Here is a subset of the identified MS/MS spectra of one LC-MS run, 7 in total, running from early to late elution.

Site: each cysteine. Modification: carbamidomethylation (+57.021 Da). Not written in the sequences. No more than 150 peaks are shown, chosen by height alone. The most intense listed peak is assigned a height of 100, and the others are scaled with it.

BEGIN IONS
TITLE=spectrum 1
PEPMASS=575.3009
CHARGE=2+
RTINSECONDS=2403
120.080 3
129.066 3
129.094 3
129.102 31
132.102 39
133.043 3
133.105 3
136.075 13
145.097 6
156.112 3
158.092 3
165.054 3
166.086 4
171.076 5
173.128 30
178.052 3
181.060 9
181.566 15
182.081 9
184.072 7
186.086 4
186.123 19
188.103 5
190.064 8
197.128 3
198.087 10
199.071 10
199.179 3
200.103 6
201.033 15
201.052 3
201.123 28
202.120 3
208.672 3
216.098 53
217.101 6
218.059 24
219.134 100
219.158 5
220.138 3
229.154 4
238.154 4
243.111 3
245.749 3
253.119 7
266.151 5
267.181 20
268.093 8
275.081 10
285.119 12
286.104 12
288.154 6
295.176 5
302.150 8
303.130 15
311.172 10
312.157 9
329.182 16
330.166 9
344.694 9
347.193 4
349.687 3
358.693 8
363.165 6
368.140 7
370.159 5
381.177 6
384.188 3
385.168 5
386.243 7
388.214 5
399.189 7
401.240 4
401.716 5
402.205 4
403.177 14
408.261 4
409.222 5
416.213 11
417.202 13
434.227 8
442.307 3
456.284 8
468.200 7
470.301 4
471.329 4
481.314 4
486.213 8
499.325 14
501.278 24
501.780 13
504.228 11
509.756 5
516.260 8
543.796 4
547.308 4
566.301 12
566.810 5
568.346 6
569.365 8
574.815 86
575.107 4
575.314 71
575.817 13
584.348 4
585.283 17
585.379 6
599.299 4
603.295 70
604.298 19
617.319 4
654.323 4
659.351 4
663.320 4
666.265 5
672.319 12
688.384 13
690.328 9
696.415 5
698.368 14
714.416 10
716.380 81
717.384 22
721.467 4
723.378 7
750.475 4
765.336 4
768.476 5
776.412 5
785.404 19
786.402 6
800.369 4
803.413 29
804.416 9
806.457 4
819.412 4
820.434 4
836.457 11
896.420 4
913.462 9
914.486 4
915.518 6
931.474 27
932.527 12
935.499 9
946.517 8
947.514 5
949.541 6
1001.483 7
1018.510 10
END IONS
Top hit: GCGKTVISQSL [99%]
Mass error: +1.1 ppm
Bond coverage: 9 of 10
What each peak is:
mz,ion
132.102,y1
219.134,y2
347.193,y3
434.227,y4
547.308,y5
218.059,b2
275.081,b3
403.177,b4
504.228,b5
603.295,b6
302.150,b6++
716.380,b7
358.693,b7++
803.413,b8
402.205,b8++
931.474,b9
1018.510,b10
509.756,b10++
201.123,y2-H2O
329.182,y3-H2O
330.166,y3-NH3
416.213,y4-H2O
417.202,y4-NH3
915.518,y9-NH3
385.168,b4-H2O
486.213,b5-H2O
585.283,b6-H2O
698.368,b7-H2O
349.687,b7-H2O++
785.404,b8-H2O
913.462,b9-H2O
1001.483,b10-NH3
190.064,a2
688.384,a7
566.301,prec-H2O++
186.123,int. GK
188.103,int. SQ-CO
198.087,int. SQ-H2O
216.098,int. SQ
285.119,int. SQS-H2O
303.130,int. SQS
386.243,int. GKTV
401.240,int. TVIS
442.307,int. KTVI
133.043,imm. C(cam)
133.105,y1 13C
217.101,int. SQ 13C
220.138,y2 13C
604.298,b6 13C
717.384,b7 13C
786.402,b8-H2O 13C
804.416,b8 13C

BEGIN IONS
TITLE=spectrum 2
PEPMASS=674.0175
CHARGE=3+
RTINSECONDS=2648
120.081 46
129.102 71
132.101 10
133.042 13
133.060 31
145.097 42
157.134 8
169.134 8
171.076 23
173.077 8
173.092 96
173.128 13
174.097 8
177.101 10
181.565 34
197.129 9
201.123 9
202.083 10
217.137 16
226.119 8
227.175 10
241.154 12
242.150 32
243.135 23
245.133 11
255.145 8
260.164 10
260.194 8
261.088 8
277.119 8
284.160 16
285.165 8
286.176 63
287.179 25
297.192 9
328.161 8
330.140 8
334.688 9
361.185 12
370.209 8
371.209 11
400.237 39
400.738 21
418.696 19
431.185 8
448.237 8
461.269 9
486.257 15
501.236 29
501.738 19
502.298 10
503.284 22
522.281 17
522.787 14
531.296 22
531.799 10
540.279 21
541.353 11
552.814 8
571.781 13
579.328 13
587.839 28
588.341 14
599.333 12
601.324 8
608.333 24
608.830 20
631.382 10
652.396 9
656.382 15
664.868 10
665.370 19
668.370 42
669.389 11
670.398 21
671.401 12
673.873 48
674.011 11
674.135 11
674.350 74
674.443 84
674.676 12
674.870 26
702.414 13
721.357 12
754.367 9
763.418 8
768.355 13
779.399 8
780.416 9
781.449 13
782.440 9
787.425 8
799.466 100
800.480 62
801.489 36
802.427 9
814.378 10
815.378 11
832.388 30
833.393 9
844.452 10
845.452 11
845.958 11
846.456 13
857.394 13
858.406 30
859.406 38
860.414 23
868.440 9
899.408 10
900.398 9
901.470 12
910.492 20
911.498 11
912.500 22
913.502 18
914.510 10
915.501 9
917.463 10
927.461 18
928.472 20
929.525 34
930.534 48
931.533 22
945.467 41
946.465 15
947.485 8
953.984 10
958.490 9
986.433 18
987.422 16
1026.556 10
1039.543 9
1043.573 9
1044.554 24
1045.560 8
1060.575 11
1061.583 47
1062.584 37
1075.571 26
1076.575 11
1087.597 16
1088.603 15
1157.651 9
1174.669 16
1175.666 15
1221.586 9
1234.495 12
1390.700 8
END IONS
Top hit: NSQTAKDSIFEPAKGGEKL [90%]
Mass error: +1.7 ppm
Bond coverage: 12 of 18
What each peak is:
mz,ion
132.101,y1
260.194,y2
503.284,y5
631.382,y6
702.414,y7
799.466,y8
400.237,y8++
1075.571,y10
1390.700,y13
202.083,b2
330.140,b3
431.185,b4
832.388,b8
945.467,b9
1221.586,b11
486.257,y5-NH3
243.135,y5-H2O++
781.449,y8-H2O
782.440,y8-NH3
910.492,y9-H2O
901.470,y17-NH3++
814.378,b8-H2O
927.461,b9-H2O
297.192,int. PAK
540.279,int. PAKGGE
120.081,imm. F
400.738,y8++ 13C
815.378,b8-H2O 13C
833.393,b8 13C
911.498,y9-H2O 13C
928.472,b9-H2O 13C
946.465,b9 13C
1076.575,y10 13C

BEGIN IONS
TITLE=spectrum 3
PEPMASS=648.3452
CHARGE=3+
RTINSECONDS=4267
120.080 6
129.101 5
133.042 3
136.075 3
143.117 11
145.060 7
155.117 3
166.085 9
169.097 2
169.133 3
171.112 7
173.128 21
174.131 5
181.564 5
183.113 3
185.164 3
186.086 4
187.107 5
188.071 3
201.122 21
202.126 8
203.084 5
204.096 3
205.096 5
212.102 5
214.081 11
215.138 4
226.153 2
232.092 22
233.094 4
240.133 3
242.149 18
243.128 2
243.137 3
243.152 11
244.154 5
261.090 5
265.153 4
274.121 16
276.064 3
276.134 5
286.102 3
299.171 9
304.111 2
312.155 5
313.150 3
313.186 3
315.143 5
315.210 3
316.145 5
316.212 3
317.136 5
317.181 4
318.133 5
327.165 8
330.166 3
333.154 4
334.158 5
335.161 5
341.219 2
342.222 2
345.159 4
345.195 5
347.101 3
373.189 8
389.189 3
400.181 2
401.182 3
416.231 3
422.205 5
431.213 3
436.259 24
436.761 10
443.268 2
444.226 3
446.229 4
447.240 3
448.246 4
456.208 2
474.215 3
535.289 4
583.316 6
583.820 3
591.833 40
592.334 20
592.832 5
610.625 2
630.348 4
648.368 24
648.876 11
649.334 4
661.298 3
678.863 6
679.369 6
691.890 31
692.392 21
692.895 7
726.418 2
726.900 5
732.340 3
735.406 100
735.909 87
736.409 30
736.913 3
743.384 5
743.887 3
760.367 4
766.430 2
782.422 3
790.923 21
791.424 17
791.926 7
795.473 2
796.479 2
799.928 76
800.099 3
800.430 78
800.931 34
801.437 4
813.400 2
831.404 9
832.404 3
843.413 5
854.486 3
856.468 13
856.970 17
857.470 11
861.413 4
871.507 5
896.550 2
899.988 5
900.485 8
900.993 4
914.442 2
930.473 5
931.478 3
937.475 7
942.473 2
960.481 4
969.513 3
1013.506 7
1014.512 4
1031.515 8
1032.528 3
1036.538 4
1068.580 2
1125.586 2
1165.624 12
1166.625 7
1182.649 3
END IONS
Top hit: SGSLESSIPVDVARQREL [90%]
Mass error: +0.9 ppm
Bond coverage: 7 of 17
What each peak is:
mz,ion
871.507,y7
436.259,y7++
1182.649,y10
591.833,y10++
691.890,y12++
735.406,y13++
799.928,y14++
856.468,y15++
899.988,y16++
145.060,b2
232.092,b3
474.215,b5
243.137,y2-H2O
854.486,y7-NH3
969.513,y8-NH3
1068.580,y9-NH3
1165.624,y10-NH3
583.316,y10-NH3++
726.900,y13-NH3++
790.923,y14-H2O++
214.081,b3-H2O
327.165,b4-H2O
456.208,b5-H2O
204.096,a3
143.117,int. VA-CO
171.112,int. VA
173.128,int. SL-CO
183.113,int. SL-H2O
201.122,int. SL
286.102,int. ESS-H2O
304.111,int. ESS
312.155,int. PVD
330.166,int. SLE
174.131,int. SL-CO 13C
233.094,b3 13C
436.761,y7++ 13C
583.820,y10-NH3++ 13C
592.334,y10++ 13C
592.832,y10++ 13C2
692.392,y12++ 13C
692.895,y12++ 13C2
735.909,y13++ 13C
736.409,y13++ 13C2
736.913,y13++ 13C3
791.424,y14-H2O++ 13C
791.926,y14-H2O++ 13C2
800.430,y14++ 13C
800.931,y14++ 13C2
801.437,y14++ 13C3
856.970,y15++ 13C
857.470,y15++ 13C2
900.485,y16++ 13C
900.993,y16++ 13C2
1166.625,y10-NH3 13C

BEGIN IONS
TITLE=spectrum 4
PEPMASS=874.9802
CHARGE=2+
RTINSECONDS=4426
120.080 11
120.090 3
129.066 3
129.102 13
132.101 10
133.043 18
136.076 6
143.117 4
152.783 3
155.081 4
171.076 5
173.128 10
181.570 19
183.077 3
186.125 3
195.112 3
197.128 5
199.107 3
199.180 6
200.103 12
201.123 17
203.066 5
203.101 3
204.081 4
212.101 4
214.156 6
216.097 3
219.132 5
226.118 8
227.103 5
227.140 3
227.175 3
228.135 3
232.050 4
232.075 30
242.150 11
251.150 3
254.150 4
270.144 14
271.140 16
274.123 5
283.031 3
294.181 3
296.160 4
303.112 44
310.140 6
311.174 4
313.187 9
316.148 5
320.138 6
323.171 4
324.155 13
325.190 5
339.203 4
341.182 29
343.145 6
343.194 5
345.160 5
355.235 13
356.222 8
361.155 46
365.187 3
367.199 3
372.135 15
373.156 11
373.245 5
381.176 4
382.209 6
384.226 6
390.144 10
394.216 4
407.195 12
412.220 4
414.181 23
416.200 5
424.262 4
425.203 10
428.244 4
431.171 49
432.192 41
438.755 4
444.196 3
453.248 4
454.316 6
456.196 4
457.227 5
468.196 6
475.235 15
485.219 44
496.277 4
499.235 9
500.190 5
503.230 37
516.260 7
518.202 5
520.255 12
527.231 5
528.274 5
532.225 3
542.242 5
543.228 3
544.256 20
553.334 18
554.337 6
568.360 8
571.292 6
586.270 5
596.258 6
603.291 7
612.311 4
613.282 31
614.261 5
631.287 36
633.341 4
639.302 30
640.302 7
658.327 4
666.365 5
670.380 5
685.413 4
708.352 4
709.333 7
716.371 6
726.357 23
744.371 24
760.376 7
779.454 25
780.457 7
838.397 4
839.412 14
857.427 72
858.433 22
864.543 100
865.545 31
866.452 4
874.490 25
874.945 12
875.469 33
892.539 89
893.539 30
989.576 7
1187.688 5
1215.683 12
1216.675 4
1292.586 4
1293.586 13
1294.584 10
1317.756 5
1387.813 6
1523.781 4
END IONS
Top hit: ILARNPNLPPETVDSL [99%]
Mass error: -0.6 ppm
Bond coverage: 9 of 15
What each peak is:
mz,ion
132.101,y1
219.132,y2
760.376,y7
857.427,y8
227.175,b2
454.316,b4
568.360,b5
779.454,b7
892.539,b8
989.576,b9
1215.683,b11
201.123,y2-H2O
316.148,y3-H2O
516.260,y5-H2O
839.412,y8-H2O
199.180,a2
864.543,a8
1187.688,a11
866.452,prec-NH3++
324.155,int. PPE
325.190,int. PNL
425.203,int. PPET
639.302,int. PPETVD
640.302,int. PPETVD 13C
780.457,b7 13C
858.433,y8 13C
865.545,a8 13C
893.539,b8 13C

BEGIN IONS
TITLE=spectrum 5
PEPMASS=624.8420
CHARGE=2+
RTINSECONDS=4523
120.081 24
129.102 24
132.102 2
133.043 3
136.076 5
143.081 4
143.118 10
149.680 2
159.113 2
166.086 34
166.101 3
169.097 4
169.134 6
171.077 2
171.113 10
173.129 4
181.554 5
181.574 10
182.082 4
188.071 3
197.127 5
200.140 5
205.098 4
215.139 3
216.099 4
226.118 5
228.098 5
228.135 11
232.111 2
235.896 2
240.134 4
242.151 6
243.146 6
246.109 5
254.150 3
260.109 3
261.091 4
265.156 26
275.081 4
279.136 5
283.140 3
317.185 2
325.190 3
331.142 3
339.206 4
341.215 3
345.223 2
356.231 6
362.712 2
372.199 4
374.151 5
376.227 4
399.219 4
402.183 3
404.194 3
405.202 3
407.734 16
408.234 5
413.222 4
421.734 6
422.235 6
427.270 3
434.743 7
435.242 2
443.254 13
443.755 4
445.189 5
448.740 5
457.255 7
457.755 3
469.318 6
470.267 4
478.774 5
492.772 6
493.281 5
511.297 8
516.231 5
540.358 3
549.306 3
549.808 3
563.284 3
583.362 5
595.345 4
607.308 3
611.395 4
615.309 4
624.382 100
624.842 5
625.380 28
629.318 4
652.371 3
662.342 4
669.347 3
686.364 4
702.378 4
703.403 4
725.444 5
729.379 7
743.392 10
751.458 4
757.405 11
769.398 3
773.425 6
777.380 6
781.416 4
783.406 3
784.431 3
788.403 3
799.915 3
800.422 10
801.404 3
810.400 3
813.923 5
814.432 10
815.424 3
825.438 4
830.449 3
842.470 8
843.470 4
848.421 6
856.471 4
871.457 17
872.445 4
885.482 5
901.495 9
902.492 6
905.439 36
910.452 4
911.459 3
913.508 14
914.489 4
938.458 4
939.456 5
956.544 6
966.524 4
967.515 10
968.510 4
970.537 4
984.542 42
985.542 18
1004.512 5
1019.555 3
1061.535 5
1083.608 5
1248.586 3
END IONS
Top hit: INKINCVAAVF [99%]
Mass error: -0.1 ppm
Bond coverage: 9 of 10
What each peak is:
mz,ion
166.086,y1
265.156,y2
228.135,b2
356.231,b3
469.318,b4
583.362,b5
743.392,b6
372.199,b6++
842.470,b7
421.734,b7++
913.508,b8
457.255,b8++
984.542,b9
492.772,b9++
1083.608,b10
1004.512,y9-NH3
339.206,b3-NH3
825.438,b7-NH3
413.222,b7-NH3++
448.740,b8-NH3++
966.524,b9-H2O
967.515,b9-NH3
200.140,a2
956.544,a9
242.151,int. VAA
374.151,int. NCV
402.183,int. CVAA
445.189,int. NCVA
120.081,imm. F
133.043,imm. C(cam)
422.235,b7++ 13C
457.755,b8++ 13C
843.470,b7 13C
968.510,b9-NH3 13C
985.542,b9 13C
Another precursor seems to contribute: TSGVGADVARMW (2+), giving y1 205.098, b3 246.109, y4 563.284, y6 777.380, y8 905.439

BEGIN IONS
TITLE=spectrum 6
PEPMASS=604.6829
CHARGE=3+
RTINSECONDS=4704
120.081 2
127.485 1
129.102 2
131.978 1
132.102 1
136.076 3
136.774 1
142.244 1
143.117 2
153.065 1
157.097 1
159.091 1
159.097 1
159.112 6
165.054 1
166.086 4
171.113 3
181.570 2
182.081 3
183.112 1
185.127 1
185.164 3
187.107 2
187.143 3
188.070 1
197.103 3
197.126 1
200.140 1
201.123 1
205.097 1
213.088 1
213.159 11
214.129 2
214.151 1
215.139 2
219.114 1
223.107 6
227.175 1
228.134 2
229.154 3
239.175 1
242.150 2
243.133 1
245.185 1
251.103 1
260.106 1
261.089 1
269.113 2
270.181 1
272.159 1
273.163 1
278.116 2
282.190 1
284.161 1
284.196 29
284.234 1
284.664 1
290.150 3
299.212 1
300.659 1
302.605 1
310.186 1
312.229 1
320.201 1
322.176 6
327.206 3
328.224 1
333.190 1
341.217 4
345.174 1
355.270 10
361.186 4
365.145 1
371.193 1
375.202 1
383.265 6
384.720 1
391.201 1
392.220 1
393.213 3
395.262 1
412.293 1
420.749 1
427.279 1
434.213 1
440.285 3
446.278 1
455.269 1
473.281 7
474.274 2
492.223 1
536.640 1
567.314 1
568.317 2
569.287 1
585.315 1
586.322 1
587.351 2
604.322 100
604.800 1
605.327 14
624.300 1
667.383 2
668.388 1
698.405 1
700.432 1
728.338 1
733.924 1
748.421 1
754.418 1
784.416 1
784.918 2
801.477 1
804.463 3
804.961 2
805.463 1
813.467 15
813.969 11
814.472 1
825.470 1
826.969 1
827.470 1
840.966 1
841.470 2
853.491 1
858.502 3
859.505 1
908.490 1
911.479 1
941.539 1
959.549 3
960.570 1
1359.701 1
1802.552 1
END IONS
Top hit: SVPGRGTVVTGTLERGIL [99%]
Mass error: +0.2 ppm
Bond coverage: 10 of 17
What each peak is:
mz,ion
132.102,y1
245.185,y2
587.351,y5
700.432,y6
801.477,y7
858.502,y8
959.549,y9
813.467,y16++
187.107,b2
284.161,b3
754.418,b8
853.491,b9
840.966,b17++
227.175,y2-H2O
284.196,y3-H2O
841.470,y8-NH3
420.749,y8-H2O++
941.539,y9-H2O
804.463,y16-H2O++
159.112,a2
804.961,y16-H2O++ 13C
805.463,y16-H2O++ 13C2
813.969,y16++ 13C
814.472,y16++ 13C2
859.505,y8 13C

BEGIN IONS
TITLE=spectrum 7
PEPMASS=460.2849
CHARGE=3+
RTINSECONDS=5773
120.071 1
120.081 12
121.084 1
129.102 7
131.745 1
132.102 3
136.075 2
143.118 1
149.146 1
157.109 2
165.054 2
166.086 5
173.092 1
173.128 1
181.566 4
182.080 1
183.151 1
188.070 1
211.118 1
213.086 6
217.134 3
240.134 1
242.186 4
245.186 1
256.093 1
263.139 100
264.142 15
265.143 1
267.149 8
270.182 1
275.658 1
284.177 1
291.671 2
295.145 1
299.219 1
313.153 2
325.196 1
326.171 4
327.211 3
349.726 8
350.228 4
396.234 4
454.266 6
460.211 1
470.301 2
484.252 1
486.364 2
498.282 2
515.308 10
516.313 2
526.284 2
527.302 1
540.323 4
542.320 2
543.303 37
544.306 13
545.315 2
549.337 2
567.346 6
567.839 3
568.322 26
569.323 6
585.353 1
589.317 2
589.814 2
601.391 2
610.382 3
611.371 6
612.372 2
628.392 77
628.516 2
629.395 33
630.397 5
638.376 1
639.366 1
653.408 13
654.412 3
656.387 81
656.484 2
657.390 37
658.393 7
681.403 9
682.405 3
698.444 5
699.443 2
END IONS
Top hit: ARVPSGLPDLKLL [90%]
Mass error: -1.1 ppm
Bond coverage: 7 of 12
What each peak is:
mz,ion
132.102,y1
245.186,y2
486.364,y4
601.391,y5
698.444,y6
349.726,y6++
327.211,b3
568.322,b6
681.403,b7
567.839,b11++
567.346,y11-H2O++
211.118,b2-NH3
275.658,b6-H2O++
299.219,a3
540.323,a6
653.408,a7
350.228,y6++ 13C
569.323,b6 13C
654.412,a7 13C
682.405,b7 13C
699.443,y6 13C

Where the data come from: The sample was taken from Homo sapiens. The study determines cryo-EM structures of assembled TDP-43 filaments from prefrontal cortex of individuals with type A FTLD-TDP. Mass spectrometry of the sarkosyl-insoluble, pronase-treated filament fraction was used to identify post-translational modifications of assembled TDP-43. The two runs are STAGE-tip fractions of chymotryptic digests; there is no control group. Protein cleavage by chymotrypsin. MS2 spectra: HCD, acquired on Orbitrap Eclipse.